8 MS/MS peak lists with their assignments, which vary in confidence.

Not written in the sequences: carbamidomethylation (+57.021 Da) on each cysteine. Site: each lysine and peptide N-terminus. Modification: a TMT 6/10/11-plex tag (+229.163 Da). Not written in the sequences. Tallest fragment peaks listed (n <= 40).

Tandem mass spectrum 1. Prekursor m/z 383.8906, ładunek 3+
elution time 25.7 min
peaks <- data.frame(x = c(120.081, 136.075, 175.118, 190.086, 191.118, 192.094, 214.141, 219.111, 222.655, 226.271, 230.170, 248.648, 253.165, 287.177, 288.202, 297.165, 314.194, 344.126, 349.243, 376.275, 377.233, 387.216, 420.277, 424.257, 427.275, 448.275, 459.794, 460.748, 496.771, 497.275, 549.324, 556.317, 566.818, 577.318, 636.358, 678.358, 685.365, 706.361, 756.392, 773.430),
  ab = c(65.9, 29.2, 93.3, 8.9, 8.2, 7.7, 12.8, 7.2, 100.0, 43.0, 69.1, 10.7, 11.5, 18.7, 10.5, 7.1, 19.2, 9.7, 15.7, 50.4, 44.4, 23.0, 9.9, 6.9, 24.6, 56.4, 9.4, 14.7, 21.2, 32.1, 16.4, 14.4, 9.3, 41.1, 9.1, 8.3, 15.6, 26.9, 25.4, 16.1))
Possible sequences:
* FAEEIRR, probability 99%
Ions assigned:
120.081 → Imm-F
175.118 → y1
214.141 → y3-NH3 2+
222.655 → y3 2+
230.170 → tag ion
287.177 → y4 2+
314.194 → y2-NH3
349.243 → a1
377.233 → b1
387.216 → y6 2+
420.277 → a2
427.275 → y3-NH3
448.275 → b2
549.324 → a3
556.317 → y4-NH3
577.318 → b3
685.365 → y5-NH3
706.361 → b4
756.392 → y6-NH3
773.430 → y6

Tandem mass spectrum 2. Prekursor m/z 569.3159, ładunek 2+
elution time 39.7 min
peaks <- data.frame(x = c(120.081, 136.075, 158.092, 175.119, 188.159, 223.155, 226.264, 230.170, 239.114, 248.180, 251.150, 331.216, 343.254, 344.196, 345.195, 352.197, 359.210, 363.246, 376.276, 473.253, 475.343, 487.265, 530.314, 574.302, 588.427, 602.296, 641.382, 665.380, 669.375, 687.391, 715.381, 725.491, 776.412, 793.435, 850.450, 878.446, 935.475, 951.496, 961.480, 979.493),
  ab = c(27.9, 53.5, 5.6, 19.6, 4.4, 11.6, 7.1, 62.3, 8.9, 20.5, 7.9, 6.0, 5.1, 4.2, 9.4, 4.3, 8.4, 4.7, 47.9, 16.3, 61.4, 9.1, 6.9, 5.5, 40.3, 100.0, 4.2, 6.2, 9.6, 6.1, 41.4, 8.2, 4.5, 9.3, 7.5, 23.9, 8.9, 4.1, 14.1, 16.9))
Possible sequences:
* DQPVFFR, probability 90%
Ions assigned:
120.081 → Imm-F
158.092 → y1-NH3
175.119 → y1
230.170 → tag ion
345.195 → b1
473.253 → b2
641.382 → a4
665.380 → y5
669.375 → b4
776.412 → y6-NH3
793.435 → y6

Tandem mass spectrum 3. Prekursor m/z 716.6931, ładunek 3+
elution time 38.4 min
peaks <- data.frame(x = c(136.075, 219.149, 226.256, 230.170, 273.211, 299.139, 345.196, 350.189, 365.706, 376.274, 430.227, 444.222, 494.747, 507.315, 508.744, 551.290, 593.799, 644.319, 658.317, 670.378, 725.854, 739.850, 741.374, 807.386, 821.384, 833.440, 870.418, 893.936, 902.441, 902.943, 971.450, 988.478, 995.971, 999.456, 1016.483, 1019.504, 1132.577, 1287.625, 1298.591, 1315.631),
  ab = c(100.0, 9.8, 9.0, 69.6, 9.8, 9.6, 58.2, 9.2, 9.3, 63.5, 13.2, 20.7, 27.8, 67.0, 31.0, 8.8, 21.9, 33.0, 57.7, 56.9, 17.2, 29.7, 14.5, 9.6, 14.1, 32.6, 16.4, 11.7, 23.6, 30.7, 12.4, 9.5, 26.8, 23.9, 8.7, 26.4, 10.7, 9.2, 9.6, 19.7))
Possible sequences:
* DQREEELGEYYMK, probability 99%
Ions assigned:
136.075 → Imm-Y
230.170 → tag ion
345.196 → b1
376.274 → y1
444.222 → b5 2+
507.315 → y2
508.744 → b6 2+
593.799 → b8 2+
658.317 → b9 2+
670.378 → y3
739.850 → b10 2+
741.374 → b4-NH3
821.384 → b11 2+
833.440 → y4
870.418 → b5-NH3
902.441 → y12 2+
902.943 → y12 2+ iso1
999.456 → b6-NH3
1016.483 → b6
1019.504 → y6
1287.625 → a9
1298.591 → b9-NH3
1315.631 → b9

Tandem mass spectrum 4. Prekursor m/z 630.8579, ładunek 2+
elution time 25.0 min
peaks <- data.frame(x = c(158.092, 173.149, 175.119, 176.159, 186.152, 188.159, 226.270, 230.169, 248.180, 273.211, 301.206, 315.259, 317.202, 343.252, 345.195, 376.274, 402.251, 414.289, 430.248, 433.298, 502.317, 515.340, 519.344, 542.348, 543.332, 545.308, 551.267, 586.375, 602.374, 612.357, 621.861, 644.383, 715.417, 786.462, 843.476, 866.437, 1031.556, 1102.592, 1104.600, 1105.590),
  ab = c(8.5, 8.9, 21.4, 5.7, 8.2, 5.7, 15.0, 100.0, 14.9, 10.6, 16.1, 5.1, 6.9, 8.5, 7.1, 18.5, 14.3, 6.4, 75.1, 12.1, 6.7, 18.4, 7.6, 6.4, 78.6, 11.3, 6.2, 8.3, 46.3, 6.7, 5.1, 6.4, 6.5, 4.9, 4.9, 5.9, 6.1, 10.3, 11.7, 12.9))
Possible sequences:
* SVEVAAGATAR, probability 90%
Ions assigned:
158.092 → y1-NH3
175.119 → y1
230.169 → tag ion
317.202 → b1
545.308 → b3
644.383 → b4
715.417 → b5
786.462 → b6
843.476 → b7

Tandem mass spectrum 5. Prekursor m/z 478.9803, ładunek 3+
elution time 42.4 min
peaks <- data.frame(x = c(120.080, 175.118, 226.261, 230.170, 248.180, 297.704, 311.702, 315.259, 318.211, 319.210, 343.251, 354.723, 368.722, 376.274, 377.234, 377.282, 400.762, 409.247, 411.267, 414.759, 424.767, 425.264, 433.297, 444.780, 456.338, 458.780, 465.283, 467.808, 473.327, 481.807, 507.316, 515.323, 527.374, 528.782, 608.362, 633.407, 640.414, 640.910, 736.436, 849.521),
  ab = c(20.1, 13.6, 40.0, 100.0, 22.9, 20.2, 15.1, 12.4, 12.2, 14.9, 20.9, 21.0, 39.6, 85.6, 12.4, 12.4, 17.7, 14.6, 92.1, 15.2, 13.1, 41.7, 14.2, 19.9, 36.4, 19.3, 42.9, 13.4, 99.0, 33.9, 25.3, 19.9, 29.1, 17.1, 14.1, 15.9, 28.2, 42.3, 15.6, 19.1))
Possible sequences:
* ILREFLGK at M+1, probability 75%
Ions assigned:
120.080 → Imm-F
230.170 → tag ion
315.259 → a1
343.251 → b1
376.274 → y1
433.297 → y2
444.780 → b5 2+
456.338 → b2

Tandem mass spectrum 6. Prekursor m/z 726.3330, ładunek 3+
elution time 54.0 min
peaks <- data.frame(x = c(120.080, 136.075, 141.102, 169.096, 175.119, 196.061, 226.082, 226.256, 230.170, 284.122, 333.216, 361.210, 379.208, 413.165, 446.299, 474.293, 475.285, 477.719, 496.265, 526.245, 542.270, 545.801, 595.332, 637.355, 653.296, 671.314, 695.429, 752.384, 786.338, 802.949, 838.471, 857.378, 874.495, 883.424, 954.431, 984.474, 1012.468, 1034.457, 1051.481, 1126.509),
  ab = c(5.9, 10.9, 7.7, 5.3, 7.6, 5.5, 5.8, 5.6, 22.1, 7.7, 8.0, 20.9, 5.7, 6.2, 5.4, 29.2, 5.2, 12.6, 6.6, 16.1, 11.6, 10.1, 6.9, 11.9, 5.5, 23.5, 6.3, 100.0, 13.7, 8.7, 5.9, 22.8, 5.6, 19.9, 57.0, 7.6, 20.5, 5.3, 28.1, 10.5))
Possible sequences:
* MLYDMENPPADEYFGR, probability 99%
Ions assigned:
120.080 → Imm-F
136.075 → Imm-Y
141.102 → PA-CO internal
169.096 → PA internal
175.119 → y1
230.170 → tag ion
284.122 → PAD internal
333.216 → a1
361.210 → b1
379.208 → y3
413.165 → PADE internal
446.299 → a2
474.293 → b2
477.719 → y8 2+
526.245 → y9 2+
542.270 → y4
637.355 → b3
653.296 → y5-H2O
671.314 → y5
752.384 → b4
786.338 → y6
857.378 → y7
883.424 → b5
954.431 → y8
984.474 → a6
1012.468 → b6
1034.457 → y9-NH3
1051.481 → y9
1126.509 → b7

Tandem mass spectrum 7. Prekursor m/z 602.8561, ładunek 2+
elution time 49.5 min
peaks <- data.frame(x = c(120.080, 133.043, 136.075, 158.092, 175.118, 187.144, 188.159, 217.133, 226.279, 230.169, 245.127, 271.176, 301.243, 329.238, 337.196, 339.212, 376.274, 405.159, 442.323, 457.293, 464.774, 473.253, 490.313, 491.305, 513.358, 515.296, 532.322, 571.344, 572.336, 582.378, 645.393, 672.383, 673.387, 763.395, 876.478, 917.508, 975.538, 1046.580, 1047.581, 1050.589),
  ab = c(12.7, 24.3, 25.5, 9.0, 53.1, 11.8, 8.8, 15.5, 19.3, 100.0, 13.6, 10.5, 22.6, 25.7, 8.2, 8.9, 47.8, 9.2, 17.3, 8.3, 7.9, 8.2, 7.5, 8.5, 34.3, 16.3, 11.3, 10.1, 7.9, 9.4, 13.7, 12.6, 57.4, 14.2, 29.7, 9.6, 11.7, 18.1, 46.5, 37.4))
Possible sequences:
* VLACPFLR, probability 99%
Ions assigned:
120.080 → Imm-F
133.043 → Imm-C(cam)
158.092 → y1-NH3
175.118 → y1
230.169 → tag ion
271.176 → y2-NH3
301.243 → a1
329.238 → b1
405.159 → CPF internal
442.323 → b2
513.358 → b3
515.296 → y4-NH3
532.322 → y4
645.393 → a4
673.387 → b4
763.395 → y6
876.478 → y7
917.508 → b6

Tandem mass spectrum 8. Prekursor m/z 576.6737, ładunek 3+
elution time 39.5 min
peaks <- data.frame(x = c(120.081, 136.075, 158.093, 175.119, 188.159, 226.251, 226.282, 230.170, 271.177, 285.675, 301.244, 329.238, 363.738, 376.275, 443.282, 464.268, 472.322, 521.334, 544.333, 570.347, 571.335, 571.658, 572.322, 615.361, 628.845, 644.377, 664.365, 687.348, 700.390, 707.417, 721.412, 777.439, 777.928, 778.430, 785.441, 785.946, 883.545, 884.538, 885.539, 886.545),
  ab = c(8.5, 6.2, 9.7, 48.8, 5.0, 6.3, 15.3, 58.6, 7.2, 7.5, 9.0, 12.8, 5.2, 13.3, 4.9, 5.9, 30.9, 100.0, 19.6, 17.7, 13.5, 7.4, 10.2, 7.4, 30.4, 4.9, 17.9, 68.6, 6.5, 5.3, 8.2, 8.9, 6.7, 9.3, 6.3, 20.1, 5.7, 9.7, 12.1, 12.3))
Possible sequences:
* VNEDPKDALLR, probability 99%
Ions assigned:
158.093 → y1-NH3
175.119 → y1
230.170 → tag ion
271.177 → y2-NH3
301.244 → a1
329.238 → b1
443.282 → b2
472.322 → y4
521.334 → y7 2+
544.333 → a3
570.347 → DPK internal
571.335 → b6 2+
572.322 → b3
628.845 → b7 2+
664.365 → b8 2+
687.348 → b4
700.390 → y10 2+
777.439 → b10 2+

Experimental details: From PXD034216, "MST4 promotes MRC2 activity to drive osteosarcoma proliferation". The material is from Homo sapiens. Sample details: strain: SaOS-2; material: osteosarcoma cells; tmt mix: MST4 overexpression and empty vector control, three replicates each. The protease here was trypsin. Data were collected with HCD fragmentation on Orbitrap Fusion.